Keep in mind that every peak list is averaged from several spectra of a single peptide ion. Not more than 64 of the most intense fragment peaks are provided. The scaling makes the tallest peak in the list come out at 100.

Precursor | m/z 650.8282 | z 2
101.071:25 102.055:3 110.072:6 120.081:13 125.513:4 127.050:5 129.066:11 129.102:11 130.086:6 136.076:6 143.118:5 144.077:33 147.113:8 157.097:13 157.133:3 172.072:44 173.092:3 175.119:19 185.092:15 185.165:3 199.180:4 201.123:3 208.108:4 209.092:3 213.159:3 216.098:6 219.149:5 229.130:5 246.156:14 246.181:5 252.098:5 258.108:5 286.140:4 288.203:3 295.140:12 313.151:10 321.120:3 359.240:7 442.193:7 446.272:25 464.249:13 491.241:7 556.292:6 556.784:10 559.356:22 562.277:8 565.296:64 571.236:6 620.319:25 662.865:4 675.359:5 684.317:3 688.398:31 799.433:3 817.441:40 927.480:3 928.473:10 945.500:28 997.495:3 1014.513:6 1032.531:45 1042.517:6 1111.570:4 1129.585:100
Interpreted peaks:
| m/z | ion |
|---|---|
| 1129.59 | y10 |
| 565.30 | y10^2 |
| 1032.53 | y9 |
| 172.07 | b1 |
| 817.44 | y7 |
| 144.08 | a1 |
| 688.40 | y6 |
| 945.50 | y8 |
| 446.27 | y4 |
| 101.07 | immonium Q |
| 559.36 | y5 |
| 175.12 | y1 |
| 185.09 | internal PS |
| 246.16 | y2 |
| 157.10 | internal PS-28 |
| 464.25 | y8-18^2 |
| 295.14 | internal PSQ-18 |
| 556.78 | y10-17^2 |
| 928.47 | y8-17 |
| 313.15 | internal PSQ |
| 359.24 | y3 |
| 442.19 | internal PSQE |
| 216.10 | internal SQ |
| 571.24 | internal PSQEE |
| 556.29 | y10-18^2 |
| 1014.51 | y9-18 |
| 252.10 | b2-17 |
| 258.11 | internal QE |
| 229.13 | y2-17 |
| 1111.57 | y10-18 |
| 684.32 | internal PSQEEL |
| 201.12 | internal LS |
| 799.43 | y7-18 |
| 102.06 | immonium E |
Possible identities:
  (carb)-QPSQEELSIAR (confidence 0.99)
PTMs: carbamylation on the N-terminus; Calculated monoisotopic mass: 1299.6419 Da; Backbone bonds with an ion: 10 of 10; Protein match: NAD(P)H dehydrogenase (quinone) (wrbA, P0A8G6); Position in protein: 173-183

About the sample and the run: The sample comes from Escherichia coli. Tandem mass spectra were obtained by HCD.